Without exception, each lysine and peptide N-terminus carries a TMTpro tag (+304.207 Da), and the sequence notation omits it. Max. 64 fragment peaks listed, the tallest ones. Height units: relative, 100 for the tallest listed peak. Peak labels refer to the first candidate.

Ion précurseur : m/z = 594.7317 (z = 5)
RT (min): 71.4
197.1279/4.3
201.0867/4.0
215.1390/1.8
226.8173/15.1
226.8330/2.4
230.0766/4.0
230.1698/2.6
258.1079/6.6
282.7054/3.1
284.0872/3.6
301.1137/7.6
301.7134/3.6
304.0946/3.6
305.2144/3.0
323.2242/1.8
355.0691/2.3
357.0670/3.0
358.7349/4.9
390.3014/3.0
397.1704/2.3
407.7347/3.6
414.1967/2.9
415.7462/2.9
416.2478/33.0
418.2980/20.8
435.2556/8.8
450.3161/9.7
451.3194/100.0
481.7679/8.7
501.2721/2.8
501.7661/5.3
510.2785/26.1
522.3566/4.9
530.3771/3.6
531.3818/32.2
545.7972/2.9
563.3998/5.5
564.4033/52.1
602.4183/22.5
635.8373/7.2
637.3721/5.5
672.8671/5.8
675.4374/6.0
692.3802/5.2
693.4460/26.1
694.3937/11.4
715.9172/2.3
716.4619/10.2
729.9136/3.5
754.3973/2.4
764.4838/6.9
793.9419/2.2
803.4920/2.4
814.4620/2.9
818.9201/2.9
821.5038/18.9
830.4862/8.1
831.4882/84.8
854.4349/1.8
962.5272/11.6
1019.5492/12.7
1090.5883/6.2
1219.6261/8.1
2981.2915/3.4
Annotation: 258.1079 int(GEA); 305.2144 intact tag; 390.3014 a1; 418.2980 b1; 451.3194 y1; 531.3818 b2; 635.8373 y7 2+; 637.3721 b9 2+; 692.3802 y8 2+; 694.3937 b10 2+; 729.9136 b11 2+; 793.9419 b12 2+
Rank 1: IISELRGEANAQLQDRYEQK
Reliability: 0.90
Modified residues: only the fixed ones | Chemical formula: C116[13C]14H215N33[15N]4O41 | Matched intensity: 29% | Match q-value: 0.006 | Source protein: YicC family protein (Bd1567, Q6MMQ8) | Protein's organism: Bdellovibrio bacteriovorus | Neutral mass: 2968.622 Da | Residues the ladder does not order: S3-A9, Q14-Q19

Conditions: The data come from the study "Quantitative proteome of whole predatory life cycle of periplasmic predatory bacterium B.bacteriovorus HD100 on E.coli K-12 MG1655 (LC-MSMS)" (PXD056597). The sample was obtained from Bdellovibrio bacteriovorus HD100. The sample: strain: HD100 and K-12 MG1655; material: cell pellet; genotype: wild type; medium: Ca/HEPES buffer. Proteins were proteolysed with trypsin. The experiment used Orbitrap Fusion Lumos as its mass spectrometer.